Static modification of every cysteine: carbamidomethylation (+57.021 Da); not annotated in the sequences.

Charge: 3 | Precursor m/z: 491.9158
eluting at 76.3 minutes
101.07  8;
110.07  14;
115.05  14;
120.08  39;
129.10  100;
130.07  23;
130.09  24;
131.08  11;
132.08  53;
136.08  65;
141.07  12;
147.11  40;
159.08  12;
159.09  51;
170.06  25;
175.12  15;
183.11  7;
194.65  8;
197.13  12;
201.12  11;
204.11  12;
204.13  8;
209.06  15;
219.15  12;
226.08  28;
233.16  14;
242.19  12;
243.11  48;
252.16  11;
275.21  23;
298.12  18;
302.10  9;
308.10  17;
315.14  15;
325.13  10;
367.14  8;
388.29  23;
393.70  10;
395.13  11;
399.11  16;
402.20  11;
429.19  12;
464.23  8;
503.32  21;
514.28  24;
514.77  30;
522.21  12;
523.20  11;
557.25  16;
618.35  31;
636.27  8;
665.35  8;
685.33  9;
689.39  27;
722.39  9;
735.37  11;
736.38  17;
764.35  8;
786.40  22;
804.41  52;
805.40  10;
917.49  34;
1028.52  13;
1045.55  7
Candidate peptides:
- NQWQLS[Formyl]ADDLKK (high)
Modifications: formylation on S6 | Monoisotopic mass: 1472.7260 Da | Backbone bonds with an ion: 10 of 11 | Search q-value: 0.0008 | Measured neutral mass: 1472.726 Da
Peak labels:
m/z 101.07: Q immonium
m/z 129.10: y1-H2O
m/z 130.09: y1-NH3
m/z 147.11: y1
m/z 159.09: W immonium
m/z 194.65: y3²⁺
m/z 226.08: b2-NH3
m/z 242.19: int. LK
m/z 243.11: b2
m/z 252.16: y4²⁺
m/z 275.21: y2
m/z 302.10: int. S[Formyl]AD
m/z 315.14: int. QW
m/z 388.29: y3
m/z 393.70: y7-H2O²⁺
m/z 429.19: b3
m/z 503.32: y4
m/z 514.28: y9-H2O²⁺
m/z 514.77: y9-NH3²⁺
m/z 557.25: b4
m/z 618.35: y5
m/z 689.39: y6
m/z 786.40: y7-H2O
m/z 804.41: y7
m/z 917.49: y8
m/z 1028.52: y9-NH3
m/z 1045.55: y9

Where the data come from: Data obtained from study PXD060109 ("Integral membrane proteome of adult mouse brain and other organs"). Species: Mus musculus. The sample: genotype: wild type; material: forebrain; extract: integral membrane fraction (carbonate-extracted); time: adult. The enzyme used for digestion was trypsin.